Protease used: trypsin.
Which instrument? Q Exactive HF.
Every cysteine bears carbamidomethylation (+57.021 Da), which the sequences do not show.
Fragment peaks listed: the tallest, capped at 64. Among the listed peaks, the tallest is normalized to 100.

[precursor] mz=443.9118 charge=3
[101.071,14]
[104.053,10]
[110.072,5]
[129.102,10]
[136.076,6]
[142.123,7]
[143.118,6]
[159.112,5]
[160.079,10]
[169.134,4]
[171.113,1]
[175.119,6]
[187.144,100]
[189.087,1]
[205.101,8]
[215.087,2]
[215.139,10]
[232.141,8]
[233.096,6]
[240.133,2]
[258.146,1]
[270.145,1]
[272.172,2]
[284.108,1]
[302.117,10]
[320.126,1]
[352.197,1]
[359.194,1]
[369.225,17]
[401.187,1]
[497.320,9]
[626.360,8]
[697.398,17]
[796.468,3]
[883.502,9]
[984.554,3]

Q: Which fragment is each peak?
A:
* 175.119 = y1 +R
* 272.172 = y2 +P
* 369.225 = y3 +P
* 497.320 = y4 +K
* 626.360 = y5 +E
* 697.398 = y6 +A
* 796.468 = y7 +V
* 883.502 = y8 +S
* 984.554 = y9 +T
* 215.139 = b2 +TI
* 352.197 = y3-17
* 187.144 = a2
* 143.118 = int. VA-28
* 171.113 = int. VA
* 189.087 = int. TS
* 205.101 = int. MT-28
* 215.087 = int. MT-18
* 233.096 = int. MT
* 240.133 = int. EK-18
* 258.146 = int. EK
* 302.117 = int. MTS-18
* 320.126 = int. MTS
* 359.194 = int. TSVA
* 104.053 = imm. M

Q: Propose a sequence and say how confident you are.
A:
- TIMTSVAEKPPR (high, 99%)

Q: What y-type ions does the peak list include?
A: y1, y2, y3, y4, y5, y6, y7, y8 and y9.

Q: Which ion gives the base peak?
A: The m/z 187.144 peak is a2, meaning the first 2 residues (TI), charge 1+, minus CO.